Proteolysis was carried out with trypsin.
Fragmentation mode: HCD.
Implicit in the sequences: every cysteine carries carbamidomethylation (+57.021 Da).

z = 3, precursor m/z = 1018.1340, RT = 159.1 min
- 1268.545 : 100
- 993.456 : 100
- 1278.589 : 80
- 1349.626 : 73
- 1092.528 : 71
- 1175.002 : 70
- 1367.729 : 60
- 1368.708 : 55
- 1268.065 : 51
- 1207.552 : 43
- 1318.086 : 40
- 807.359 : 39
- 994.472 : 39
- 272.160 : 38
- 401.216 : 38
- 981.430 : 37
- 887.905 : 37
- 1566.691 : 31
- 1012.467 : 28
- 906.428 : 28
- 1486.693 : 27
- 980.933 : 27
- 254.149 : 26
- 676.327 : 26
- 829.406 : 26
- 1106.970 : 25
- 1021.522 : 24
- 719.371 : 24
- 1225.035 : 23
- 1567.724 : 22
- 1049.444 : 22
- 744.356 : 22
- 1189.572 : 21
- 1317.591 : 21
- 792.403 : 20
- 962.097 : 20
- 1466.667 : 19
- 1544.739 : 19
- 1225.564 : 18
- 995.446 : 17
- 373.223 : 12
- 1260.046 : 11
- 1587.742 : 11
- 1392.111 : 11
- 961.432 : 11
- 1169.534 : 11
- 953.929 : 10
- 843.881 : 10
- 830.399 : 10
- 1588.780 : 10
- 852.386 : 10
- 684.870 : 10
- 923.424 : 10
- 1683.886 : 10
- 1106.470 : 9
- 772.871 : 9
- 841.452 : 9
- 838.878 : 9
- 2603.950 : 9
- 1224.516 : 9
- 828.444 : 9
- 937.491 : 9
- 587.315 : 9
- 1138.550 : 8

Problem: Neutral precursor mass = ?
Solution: Computed: 3051.380 Da. Method: (m/z − 1.00728) × 3.

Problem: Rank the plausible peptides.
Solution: {"GLTFVSVHDCYWTHAADVSVMNQVCR": "99%"}

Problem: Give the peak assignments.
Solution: b3-H2O (254.149) | b3 (272.160) | b4-H2O (401.216) | b6-H2O (587.315) | y5 (676.327) | y6 (807.359) | b8 (841.452) | b14²⁺ (852.386) | b15²⁺ (887.905) | y7 (906.428) | b16²⁺ (923.424) | y24³⁺ (961.432) | b17²⁺ (980.933) | b17²⁺ M+1 (981.430) | y8 (993.456) | parent-NH3³⁺ (1012.467) | y9 (1092.528) | y18²⁺ (1106.470) | y19²⁺ (1175.002) | y10 (1207.552) | y21²⁺ (1268.065) | y11 (1278.589) | y22²⁺ (1317.591) | y22²⁺ M+1 (1318.086) | y12 (1349.626) | y13 (1486.693) | b13 (1566.691) | y14 (1587.742)